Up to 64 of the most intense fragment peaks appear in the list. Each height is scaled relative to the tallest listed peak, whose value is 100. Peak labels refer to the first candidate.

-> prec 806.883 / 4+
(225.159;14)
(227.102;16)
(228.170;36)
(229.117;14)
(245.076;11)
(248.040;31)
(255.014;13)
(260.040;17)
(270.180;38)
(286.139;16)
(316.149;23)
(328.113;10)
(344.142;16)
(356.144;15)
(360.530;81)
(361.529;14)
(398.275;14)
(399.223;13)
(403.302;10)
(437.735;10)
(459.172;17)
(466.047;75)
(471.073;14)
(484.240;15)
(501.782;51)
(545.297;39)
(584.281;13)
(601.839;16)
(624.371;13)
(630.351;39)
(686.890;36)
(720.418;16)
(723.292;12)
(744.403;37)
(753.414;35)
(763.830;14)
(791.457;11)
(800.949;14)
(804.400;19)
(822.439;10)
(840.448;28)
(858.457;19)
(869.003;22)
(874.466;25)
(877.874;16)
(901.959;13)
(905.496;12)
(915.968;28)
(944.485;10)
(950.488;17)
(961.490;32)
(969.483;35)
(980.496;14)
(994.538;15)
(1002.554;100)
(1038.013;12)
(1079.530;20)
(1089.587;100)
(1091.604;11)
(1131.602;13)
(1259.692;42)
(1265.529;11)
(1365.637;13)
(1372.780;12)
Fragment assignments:
403.302 → y3
720.418 → y6
791.457 → y7
905.496 → y8
1002.554 → y9
501.782 → y9²⁺
1089.587 → y10
545.297 → y10²⁺
601.839 → y11²⁺
1259.692 → y12
630.351 → y12²⁺
1372.780 → y13
686.890 → y13²⁺
744.403 → y14²⁺
800.949 → y15²⁺
858.457 → y16²⁺
915.968 → y17²⁺
980.496 → y18²⁺
1038.013 → y19²⁺
270.180 → b3
398.275 → b4
624.371 → b6
753.414 → b7
840.448 → b8
969.483 → b9
1265.529 → b11
1079.530 → y20-H3PO4²⁺
822.439 → b8-H2O
584.281 → b11-H3PO4²⁺
763.830 → b14-H3PO4²⁺
877.874 → b16-H3PO4²⁺
227.102 → int PE
228.170 → int VK
229.117 → int DL
245.076 → int DE
286.139 → int DLG
344.142 → int DDL
356.144 → int PEE
399.223 → int LDLG
459.172 → int DDLD
484.240 → int KPEE
Match: GIVKPEESET[Phospho]DEDDLDLGISPNATSEKKK 98%
PTMs: phosphorylation on T10
Calculated mass: 3223.5021 Da
Intensity explained: 67%
Bonds covered: 21 of 28
Protein match: Transcription termination factor MTERF9, chloroplastic (MTERF9, Q9FM80)
Residues whose order the peaks leave open: G1-V3, P5-E6, T24-E26

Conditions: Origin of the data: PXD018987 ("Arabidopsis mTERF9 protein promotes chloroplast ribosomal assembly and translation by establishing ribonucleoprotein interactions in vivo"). Organism of origin: Arabidopsis thaliana. Instrument = Q Exactive.